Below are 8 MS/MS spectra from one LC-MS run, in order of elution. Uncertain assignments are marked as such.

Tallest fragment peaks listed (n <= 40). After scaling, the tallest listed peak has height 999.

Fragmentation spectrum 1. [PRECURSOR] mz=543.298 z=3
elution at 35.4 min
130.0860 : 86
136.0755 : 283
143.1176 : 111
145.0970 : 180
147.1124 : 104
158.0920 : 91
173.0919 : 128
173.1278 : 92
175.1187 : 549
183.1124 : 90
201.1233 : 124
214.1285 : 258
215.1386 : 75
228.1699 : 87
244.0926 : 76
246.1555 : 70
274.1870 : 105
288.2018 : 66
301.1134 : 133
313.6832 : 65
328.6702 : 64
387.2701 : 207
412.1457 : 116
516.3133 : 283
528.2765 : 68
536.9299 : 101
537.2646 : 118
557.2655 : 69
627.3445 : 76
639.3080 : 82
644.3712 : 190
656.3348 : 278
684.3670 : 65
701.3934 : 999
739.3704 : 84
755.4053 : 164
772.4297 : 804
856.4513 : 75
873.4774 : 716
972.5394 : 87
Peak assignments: [(175.12, "y1 +R"), (246.16, "y2 +A"), (701.39, "y7"), (772.43, "y8 +A"), (873.48, "y9 +T"), (972.54, "y10 +V"), (557.27, "b5"), (656.33, "b6 +V"), (755.41, "b7 +V"), (856.45, "b8 +T"), (158.09, "y1-NH3"), (684.37, "y7-NH3"), (639.31, "b6-NH3"), (145.10, "int TA-CO"), (173.09, "int TA"), (173.13, "int VT-CO"), (183.11, "int VT-H2O"), (201.12, "int VT")]
Suggested sequence: ADLEQVVTALEAAAAR (prob. 0.90)
Modified residues: none | Molecular formula: C69H118N20O25 | Backbone bonds with an ion: 7 of 15 | Peptide ends: one end was not made by the enzyme

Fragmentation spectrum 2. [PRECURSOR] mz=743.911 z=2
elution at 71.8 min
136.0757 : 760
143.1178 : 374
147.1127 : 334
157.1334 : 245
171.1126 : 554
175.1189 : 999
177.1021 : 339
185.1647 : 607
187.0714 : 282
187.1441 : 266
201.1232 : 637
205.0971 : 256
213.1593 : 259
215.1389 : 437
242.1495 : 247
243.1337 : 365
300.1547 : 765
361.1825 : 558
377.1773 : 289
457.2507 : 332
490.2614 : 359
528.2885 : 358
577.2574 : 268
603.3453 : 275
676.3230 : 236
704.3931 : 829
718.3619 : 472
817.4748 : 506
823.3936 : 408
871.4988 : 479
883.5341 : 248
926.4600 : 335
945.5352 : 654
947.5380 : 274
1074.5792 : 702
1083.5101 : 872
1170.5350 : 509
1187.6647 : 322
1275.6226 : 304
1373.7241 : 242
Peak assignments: [(377.18, "y3 +SRD"), (490.26, "y4 +I"), (603.35, "y5 +I"), (704.39, "y6 +T"), (817.47, "y7 +L"), (945.54, "y8 +Q"), (1074.58, "y9 +E"), (1187.66, "y10 +L"), (1373.72, "y12 +GE"), (171.11, "b2 +IG"), (300.15, "b3 +E"), (143.12, "a2")]
Suggested sequence: IGELEQLTIISRD (prob. 0.99)
Modified residues: none | Molecular formula: C64H111N17O23 | Backbone bonds with an ion: 10 of 12 | Peptide ends: one end was not made by the enzyme

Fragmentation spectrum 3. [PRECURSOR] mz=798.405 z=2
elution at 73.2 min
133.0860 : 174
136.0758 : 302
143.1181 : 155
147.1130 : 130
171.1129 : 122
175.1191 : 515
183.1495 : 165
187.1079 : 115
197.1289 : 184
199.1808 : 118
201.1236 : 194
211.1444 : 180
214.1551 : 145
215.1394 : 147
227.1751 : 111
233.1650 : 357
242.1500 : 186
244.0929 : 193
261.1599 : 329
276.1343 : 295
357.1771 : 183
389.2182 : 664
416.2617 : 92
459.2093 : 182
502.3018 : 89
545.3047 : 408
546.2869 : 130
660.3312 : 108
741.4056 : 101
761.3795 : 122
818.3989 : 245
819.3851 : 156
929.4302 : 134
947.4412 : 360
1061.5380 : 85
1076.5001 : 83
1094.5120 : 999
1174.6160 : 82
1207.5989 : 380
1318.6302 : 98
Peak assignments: no ion series assigned
Suggested sequence: unassigned

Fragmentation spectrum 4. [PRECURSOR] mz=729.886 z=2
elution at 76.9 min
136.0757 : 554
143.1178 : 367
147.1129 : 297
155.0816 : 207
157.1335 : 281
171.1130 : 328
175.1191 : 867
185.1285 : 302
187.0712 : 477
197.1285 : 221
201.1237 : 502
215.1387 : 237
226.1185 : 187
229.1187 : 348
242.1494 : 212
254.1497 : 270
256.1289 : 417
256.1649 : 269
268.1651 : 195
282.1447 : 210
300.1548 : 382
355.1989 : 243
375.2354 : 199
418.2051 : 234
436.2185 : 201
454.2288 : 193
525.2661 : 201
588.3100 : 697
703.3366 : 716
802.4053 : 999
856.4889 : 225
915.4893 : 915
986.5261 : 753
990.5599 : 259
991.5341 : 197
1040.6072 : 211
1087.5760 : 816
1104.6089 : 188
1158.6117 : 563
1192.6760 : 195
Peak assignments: [(175.12, "y1 +R"), (418.21, "y4 +GAD"), (588.31, "y6 +AV"), (703.34, "y7 +D"), (802.41, "y8 +V"), (915.49, "y9 +L"), (986.53, "y10 +A"), (1087.58, "y11 +T"), (1158.61, "y12 +A"), (187.07, "b2 +EG"), (300.15, "b3 +I"), (282.14, "b3-H2O"), (454.23, "b5-H2O"), (525.27, "b6-H2O"), (143.12, "int GI-CO"), (157.13, "int IA-CO"), (171.11, "int GI"), (185.13, "int IA"), (242.15, "int GIA")]
Suggested sequence: EGIATALVDAVGADR via the M+1 peak (prob. 0.99)
Modified residues: none | Molecular formula: C61H104N18O23 | Backbone bonds with an ion: 10 of 14

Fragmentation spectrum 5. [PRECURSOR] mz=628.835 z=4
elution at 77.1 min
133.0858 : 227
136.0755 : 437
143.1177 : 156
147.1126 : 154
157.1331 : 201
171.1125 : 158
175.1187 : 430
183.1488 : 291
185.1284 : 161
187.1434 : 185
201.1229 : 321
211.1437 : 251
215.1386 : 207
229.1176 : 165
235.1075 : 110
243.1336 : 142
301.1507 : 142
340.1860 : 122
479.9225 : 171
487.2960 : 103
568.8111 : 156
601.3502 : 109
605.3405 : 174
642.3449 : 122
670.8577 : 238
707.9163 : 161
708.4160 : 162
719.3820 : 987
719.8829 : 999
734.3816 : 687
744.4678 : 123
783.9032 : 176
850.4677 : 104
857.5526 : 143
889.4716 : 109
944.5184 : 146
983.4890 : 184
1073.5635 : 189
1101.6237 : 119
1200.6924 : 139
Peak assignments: [(175.12, "y1 +R"), (568.81, "y10^2"), (642.34, "y11^2 +F"), (670.86, "y12^2 +G"), (719.38, "y13^2 +P"), (479.92, "y13^3"), (783.90, "y14^2 +E"), (605.34, "b5"), (734.38, "b6 +E"), (944.52, "b8 +PL"), (1073.56, "b9 +E"), (143.12, "int LG-CO"), (171.11, "int LG"), (183.15, "int PL-CO"), (187.14, "int TL-CO"), (201.12, "int SL"), (211.14, "int PL"), (215.14, "int TL"), (243.13, "int LE"), (340.19, "int LEP"), (136.08, "imm Y"), (719.88, "y13^2 iso1")]
Suggested sequence: SRFTLEPLEPGFGYTLGNSLRR via the M+2 peak (prob. 0.90)
Modified residues: none | Molecular formula: C113H176N32O33 | Backbone bonds with an ion: 8 of 21

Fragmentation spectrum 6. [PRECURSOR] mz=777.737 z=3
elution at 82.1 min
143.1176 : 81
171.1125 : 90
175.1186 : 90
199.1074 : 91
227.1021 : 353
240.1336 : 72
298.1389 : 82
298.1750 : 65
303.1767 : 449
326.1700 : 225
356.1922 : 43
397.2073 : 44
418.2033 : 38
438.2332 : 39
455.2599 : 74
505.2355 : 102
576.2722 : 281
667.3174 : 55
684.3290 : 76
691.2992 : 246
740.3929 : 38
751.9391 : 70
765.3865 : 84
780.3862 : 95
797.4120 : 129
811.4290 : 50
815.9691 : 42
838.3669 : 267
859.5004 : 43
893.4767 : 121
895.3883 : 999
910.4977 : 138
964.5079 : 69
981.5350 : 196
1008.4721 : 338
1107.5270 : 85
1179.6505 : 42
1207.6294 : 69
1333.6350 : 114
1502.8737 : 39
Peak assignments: [(175.12, "y1 +R"), (303.18, "y2 +Q"), (418.20, "y3 +D"), (838.37, "y7"), (895.39, "y8 +G"), (1008.47, "y9 +I"), (171.11, "b2 +AV"), (356.19, "b4 +AN"), (455.26, "b5 +V"), (438.23, "b5-NH3"), (143.12, "a2"), (199.11, "int PE-CO"), (227.10, "int PE"), (298.14, "int APE")]
Suggested sequence: AVANVNETIAPEIIGYDAADQR via the M+1 peak (prob. 0.85) / another sequence or form (prob. 0.15)
Modified residues: none | Molecular formula: C100H160N28O36 | Backbone bonds with an ion: 9 of 21

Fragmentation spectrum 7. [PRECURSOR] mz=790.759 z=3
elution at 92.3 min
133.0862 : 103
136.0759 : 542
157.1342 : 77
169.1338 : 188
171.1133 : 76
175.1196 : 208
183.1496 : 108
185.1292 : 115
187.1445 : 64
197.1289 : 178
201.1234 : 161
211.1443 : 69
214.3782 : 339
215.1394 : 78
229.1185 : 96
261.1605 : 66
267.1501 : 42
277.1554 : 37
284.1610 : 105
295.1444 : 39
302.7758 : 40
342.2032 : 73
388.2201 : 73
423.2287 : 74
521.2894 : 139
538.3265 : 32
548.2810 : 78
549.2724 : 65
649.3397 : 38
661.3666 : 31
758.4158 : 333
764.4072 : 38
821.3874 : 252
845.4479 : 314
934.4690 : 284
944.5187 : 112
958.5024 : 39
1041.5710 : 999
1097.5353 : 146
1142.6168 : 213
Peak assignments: [(175.12, "y1 +R"), (548.28, "y5"), (661.37, "y6 +I"), (758.42, "y7 +P"), (845.45, "y8 +S"), (423.23, "y8^2"), (944.52, "y9 +V"), (1041.57, "y10 +P"), (521.29, "y10^2"), (1142.62, "y11 +T"), (185.13, "b2 +IA"), (157.13, "a2"), (169.13, "int PV-CO"), (171.11, "int IG"), (183.15, "int PI-CO"), (187.14, "int LT-CO"), (197.13, "int PV"), (211.14, "int PI"), (215.14, "int LT"), (277.16, "int LY"), (284.16, "int PVS"), (136.08, "imm Y")]
Suggested sequence: IASM[Oxidation]GFDVLYLTPVSPIGTTNR via the M+2 peak (prob. 0.90)
Modified residues: oxidation on M4 | Molecular formula: C106H170N26O33S | Backbone bonds with an ion: 9 of 21

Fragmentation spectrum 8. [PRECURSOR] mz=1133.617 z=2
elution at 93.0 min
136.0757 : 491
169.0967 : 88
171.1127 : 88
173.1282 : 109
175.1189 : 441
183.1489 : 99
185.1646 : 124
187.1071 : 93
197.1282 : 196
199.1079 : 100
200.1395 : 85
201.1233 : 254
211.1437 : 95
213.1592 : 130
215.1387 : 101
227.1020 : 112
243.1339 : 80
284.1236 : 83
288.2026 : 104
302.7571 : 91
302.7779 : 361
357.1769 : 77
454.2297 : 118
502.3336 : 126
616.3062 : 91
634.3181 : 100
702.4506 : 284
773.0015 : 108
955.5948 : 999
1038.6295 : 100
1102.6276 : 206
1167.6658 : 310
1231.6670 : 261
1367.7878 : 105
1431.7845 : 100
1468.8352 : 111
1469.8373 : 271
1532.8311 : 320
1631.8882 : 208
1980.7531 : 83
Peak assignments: [(175.12, "y1 +R"), (288.20, "y2 +L"), (502.33, "y4 +TL"), (702.45, "y6 +SI"), (955.59, "y9 +PGV"), (1102.63, "y10 +M[Oxidation]"), (1231.67, "y11 +E"), (1431.78, "y13 +SL"), (1532.83, "y14 +T"), (1631.89, "y15 +V"), (201.12, "b2 +SL"), (634.32, "b6"), (1038.63, "y10-CH4SO"), (1167.67, "y11-CH4SO"), (1367.79, "y13-CH4SO"), (1468.84, "y14-CH4SO"), (454.23, "b5-NH3"), (616.31, "b6-H2O"), (173.13, "a2"), (169.10, "int VS-H2O"), (185.16, "int LV-CO"), (187.11, "int VS"), (197.13, "int IT-H2O"), (213.16, "int LV"), (215.14, "int IT"), (243.13, "int LE"), (136.08, "imm Y"), (1469.84, "y14-CH4SO iso1")]
Suggested sequence: SLVGNYVTSLEM[Oxidation]PGVSITLLR via the M+1 peak (prob. 0.99)
Modified residues: oxidation on M12 | Molecular formula: C100H169N25O32S | Backbone bonds with an ion: 11 of 20

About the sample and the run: Ancient dental calculus from individuals at archaeological sites in the Eastern Eurasian steppe was analysed by shotgun proteomics to detect dietary milk proteins. The aim was to date the onset of ruminant and horse dairying across about 5000 years. Experimental condition: organism: Homo sapiens (ancient); material: dental calculus; extract: demineralized, SP3 protein extraction. Cleavage enzyme: trypsin. The instrument was Q Exactive.